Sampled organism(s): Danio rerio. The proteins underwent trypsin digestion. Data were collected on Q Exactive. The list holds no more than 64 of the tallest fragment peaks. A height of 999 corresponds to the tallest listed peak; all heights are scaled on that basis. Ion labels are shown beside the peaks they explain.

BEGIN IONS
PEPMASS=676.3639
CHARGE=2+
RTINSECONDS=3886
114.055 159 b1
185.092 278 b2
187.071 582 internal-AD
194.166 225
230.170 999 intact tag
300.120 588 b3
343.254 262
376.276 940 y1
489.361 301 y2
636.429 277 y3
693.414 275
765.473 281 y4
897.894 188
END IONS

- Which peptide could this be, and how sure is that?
  (+42.01)-AADSSLEFLK(+229.16) - very strong

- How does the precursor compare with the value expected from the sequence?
  The theoretical value, m/z 676.3690, yields a relative error of -7.5 ppm.